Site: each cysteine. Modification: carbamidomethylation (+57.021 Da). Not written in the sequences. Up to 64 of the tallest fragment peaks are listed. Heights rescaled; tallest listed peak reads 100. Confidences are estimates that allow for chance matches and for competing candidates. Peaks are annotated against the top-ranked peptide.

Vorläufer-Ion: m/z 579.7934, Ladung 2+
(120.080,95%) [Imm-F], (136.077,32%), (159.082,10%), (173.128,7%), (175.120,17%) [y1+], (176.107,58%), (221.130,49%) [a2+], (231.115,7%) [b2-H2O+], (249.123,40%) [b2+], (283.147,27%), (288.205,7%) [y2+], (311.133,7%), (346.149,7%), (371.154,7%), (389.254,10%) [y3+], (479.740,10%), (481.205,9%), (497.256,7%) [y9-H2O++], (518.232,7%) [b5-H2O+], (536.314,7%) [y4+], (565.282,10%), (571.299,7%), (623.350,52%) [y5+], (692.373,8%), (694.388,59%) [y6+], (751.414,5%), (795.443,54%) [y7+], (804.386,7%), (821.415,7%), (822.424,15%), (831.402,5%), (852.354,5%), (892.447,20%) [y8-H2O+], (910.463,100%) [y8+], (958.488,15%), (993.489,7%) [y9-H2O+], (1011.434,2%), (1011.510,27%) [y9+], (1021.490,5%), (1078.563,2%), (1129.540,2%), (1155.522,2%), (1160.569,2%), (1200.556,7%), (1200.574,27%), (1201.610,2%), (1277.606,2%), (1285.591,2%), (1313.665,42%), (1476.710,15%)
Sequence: FTDTASFTLR, almost certain
Elemental formula: C52H79N13O17
Theoretical neutral mass: 1157.5717 Da
Mass error: +0.5 ppm
Share of listed intensity explained: 60%
Bond coverage: 9 of 9
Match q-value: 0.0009
Protein: Ubiquitin thioesterase OTU (LOC101504443, A0A1S2XNE7)
Position in protein: 169-178
Species: Cicer arietinum
Precursor neutral mass: 1157.572 Da
Order not fixed by the main ion series: none

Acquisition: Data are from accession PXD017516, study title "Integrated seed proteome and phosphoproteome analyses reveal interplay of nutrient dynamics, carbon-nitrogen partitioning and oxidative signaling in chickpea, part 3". The biological source of the sample is Cicer arietinum. The sample: material: seed; extract: TiO2 phosphopeptide enrichment. The proteins were cleaved with trypsin. Source instrument: TripleTOF 6600.